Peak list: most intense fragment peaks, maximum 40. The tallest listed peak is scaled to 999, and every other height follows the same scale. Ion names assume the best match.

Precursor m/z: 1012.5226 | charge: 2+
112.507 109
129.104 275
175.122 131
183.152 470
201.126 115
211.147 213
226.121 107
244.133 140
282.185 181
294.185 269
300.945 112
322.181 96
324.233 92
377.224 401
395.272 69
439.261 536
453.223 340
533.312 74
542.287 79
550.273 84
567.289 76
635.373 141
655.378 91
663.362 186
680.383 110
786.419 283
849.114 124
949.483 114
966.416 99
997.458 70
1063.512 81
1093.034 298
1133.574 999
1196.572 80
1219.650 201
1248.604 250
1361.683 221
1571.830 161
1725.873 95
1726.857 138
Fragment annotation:
175.122 y1
949.483 y8
1133.574 y10
567.289 y10²⁺
1248.604 y11
1361.683 y12
1571.830 y14
786.419 y14²⁺
322.181 b3
453.223 b4
550.273 b5
663.362 b6
294.185 a3
183.152 internal PL-CO
211.147 internal PL
324.233 internal PIL
439.261 internal PILD
Peptide matches: {"(pyro)-QPLMPILDPSPFSGEEKR": "90%"}
Mods: cyclisation to pyroglutamate on the N-terminus; Molecular formula: C91H142N22O28S; Intensity explained: 59%; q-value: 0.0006; Source protein: 2-succinyl-5-enolpyruvyl-6-hydroxy-3-cyclohexene-1-carboxylate synthase (menD, A0A1D2LSD9); Residues: 177-194; Observed mass: 2023.031 Da; Stretches of unproven order: Q1-L3, P9-S10, P11-K17

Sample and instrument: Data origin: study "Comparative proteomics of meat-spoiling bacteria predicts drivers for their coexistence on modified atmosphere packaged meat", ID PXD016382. The sample: material: bacterial cells; medium: meat simulation medium; time: exponential growth phase. Peptides were produced with trypsin as the protease. Recorded with HCD fragmentation (instrument: Q Exactive HF-X).